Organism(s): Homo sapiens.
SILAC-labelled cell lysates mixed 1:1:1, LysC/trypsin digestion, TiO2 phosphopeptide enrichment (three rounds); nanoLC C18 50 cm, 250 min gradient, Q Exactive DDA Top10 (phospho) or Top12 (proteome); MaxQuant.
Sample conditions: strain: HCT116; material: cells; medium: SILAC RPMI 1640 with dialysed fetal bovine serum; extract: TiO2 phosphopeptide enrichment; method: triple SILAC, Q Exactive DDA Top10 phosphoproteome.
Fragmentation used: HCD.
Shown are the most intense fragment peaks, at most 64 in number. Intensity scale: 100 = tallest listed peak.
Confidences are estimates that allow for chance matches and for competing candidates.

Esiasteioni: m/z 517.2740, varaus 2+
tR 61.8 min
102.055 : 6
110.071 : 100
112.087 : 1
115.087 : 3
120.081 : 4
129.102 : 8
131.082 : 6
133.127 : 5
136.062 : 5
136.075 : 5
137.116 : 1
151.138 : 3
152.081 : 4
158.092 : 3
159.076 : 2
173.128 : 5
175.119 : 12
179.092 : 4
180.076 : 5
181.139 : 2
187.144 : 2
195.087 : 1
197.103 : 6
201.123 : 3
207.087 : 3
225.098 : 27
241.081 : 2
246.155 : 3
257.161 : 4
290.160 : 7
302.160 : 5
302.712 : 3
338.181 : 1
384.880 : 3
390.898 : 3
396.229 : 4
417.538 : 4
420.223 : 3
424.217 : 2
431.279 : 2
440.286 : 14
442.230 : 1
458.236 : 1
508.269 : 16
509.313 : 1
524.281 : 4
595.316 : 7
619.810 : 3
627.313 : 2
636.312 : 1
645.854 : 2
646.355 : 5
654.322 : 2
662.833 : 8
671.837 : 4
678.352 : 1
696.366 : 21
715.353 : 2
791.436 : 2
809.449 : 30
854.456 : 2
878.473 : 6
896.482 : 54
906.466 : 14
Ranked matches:
  HSLTASYVR - 99%
Mods: none; Chemical formula: C45H72N14O14; Protein's organism: Homo sapiens
Annotated peaks:
102.055 : 6 <n/a>
110.071 : 100 <imm H>
112.087 : 1 <imm R-NH3>
115.087 : 3 <n/a>
120.081 : 4 <n/a>
129.102 : 8 <n/a>
131.082 : 6 <int AS-CO>
133.127 : 5 <n/a>
136.062 : 5 <n/a>
136.075 : 5 <imm Y>
137.116 : 1 <n/a>
151.138 : 3 <n/a>
152.081 : 4 <n/a>
158.092 : 3 <y1-NH3>
159.076 : 2 <int AS>
173.128 : 5 <int SL-CO>
175.119 : 12 <y1>
179.092 : 4 <n/a>
180.076 : 5 <n/a>
181.139 : 2 <n/a>
187.144 : 2 <n/a>
195.087 : 1 <n/a>
197.103 : 6 <a2>
201.123 : 3 <int SL>
207.087 : 3 <b2-H2O>
225.098 : 27 <b2>
241.081 : 2 <n/a>
246.155 : 3 <n/a>
257.161 : 4 <y2-NH3>
290.160 : 7 <n/a>
302.160 : 5 <n/a>
302.712 : 3 <n/a>
338.181 : 1 <b3>
384.880 : 3 <n/a>
390.898 : 3 <n/a>
396.229 : 4 <n/a>
417.538 : 4 <n/a>
420.223 : 3 <y3-NH3>
424.217 : 2 <n/a>
431.279 : 2 <n/a>
440.286 : 14 <n/a>
442.230 : 1 <n/a>
458.236 : 1 <n/a>
508.269 : 16 <parent-H2O^2>
509.313 : 1 <n/a>
524.281 : 4 <y4>
595.316 : 7 <y5>
619.810 : 3 <n/a>
627.313 : 2 <n/a>
636.312 : 1 <n/a>
645.854 : 2 <n/a>
646.355 : 5 <n/a>
654.322 : 2 <n/a>
662.833 : 8 <n/a>
671.837 : 4 <n/a>
678.352 : 1 <y6-H2O>
696.366 : 21 <y6>
715.353 : 2 <n/a>
791.436 : 2 <y7-H2O>
809.449 : 30 <y7>
854.456 : 2 <n/a>
878.473 : 6 <y8-H2O>
896.482 : 54 <y8>
906.466 : 14 <n/a>